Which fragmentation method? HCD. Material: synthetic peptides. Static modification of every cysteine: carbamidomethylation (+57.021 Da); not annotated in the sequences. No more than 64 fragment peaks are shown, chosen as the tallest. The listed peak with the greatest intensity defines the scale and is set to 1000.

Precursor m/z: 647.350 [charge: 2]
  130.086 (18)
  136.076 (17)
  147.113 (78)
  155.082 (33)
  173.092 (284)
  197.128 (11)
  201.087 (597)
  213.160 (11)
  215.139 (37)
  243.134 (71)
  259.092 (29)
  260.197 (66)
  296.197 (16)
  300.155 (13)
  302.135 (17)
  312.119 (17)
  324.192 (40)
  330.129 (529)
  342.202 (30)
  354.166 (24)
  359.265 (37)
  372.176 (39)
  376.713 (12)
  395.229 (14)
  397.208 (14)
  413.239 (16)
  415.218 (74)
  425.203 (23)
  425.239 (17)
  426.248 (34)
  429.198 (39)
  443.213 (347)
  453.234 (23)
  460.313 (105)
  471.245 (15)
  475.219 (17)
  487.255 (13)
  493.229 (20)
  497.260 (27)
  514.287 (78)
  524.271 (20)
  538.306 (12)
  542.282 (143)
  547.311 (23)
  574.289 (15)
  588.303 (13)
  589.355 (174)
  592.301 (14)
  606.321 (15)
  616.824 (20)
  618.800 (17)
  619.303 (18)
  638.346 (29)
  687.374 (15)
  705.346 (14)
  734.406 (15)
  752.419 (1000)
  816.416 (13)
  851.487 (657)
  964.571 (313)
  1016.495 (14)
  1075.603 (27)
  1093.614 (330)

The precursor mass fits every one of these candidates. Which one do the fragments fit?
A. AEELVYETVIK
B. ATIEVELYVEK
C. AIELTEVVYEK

Option: A; peptide: AEELVYETVIK. Matched fragment ions of the b and y series: 17 for A, 4 for B and 1 for C.

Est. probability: 0.99
Ion assignments:
130.086  y1-NH3
136.076  Imm-Y
147.113  y1
173.092  a2
201.087  b2
213.160  int(LV)
215.139  int(EL-CO)
243.134  int(EL)
259.092  int(EE)
260.197  y2
302.135  a3
312.119  b3-H2O
324.192  int(ELV-H2O)
330.129  b3
342.202  int(ELV)
354.166  int(EEL-H2O)
359.265  y3
372.176  int(EEL)
376.713  y6^2
415.218  a4
425.203  b4-H2O
426.248  y7^2
443.213  b4
460.313  y4
471.245  int(EELV)
493.229  int(VYET)
514.287  a5
524.271  b5-H2O
538.306  y9-H2O^2
542.282  b5
547.311  y9^2
589.355  y5
638.346  precursor-H2O^2
705.346  b6
734.406  y6-H2O
752.419  y6
851.487  y7
964.571  y8
1016.495  b9-H2O
1075.603  y9-H2O
1093.614  y9